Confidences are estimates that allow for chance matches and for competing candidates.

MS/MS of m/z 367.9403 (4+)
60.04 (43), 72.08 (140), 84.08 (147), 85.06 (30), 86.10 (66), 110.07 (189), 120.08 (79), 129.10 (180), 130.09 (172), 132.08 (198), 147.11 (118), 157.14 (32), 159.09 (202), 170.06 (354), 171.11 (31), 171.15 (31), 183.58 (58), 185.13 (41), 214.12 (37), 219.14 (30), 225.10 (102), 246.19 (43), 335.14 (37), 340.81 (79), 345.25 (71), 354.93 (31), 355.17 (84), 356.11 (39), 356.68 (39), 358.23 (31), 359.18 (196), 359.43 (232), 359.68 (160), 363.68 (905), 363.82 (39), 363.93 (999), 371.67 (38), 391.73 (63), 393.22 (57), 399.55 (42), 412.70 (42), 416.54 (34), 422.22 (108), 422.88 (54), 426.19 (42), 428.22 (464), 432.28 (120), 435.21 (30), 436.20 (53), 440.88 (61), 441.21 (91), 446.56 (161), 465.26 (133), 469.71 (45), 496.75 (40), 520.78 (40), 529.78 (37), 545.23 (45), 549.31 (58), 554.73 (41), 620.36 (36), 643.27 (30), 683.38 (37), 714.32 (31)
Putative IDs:
  WSHEFVNHSVVK (0.99)
Modifications: none; Formula: C68H97N19O18; Calculated monoisotopic mass: 1467.7259 Da; Intensity explained: 58%; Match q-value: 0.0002; Measured neutral mass: 1467.732 Da; Order taken from the database: S2-H3, N7-H8
Explained peaks:
60.04	imm. S
72.08	imm. V
84.08	imm. K-NH3
110.07	imm. H
120.08	imm. F
129.10	y1-H2O
130.09	y1-NH3
147.11	y1
159.09	imm. W
246.19	y2
335.14	b5-H2O++
345.25	y3
363.68	precursor-NH3++++
363.93	precursor-NH3++++ iso1
391.73	y7++
428.22	y11+++
432.28	y4
465.26	y8++
520.78	y9-H2O++
529.78	y9++
683.38	y6

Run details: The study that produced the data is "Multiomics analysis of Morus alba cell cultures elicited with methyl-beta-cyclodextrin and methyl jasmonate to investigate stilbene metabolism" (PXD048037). Species of origin: Morus alba. Recorded for this sample: material: suspension culture cells; extract: total protein, phenol extraction, tryptic digest; time: 48 h. For digestion, trypsin was used. Instrument: 6550 iFunnel Q-TOF LC/MS (fragmentation by CID).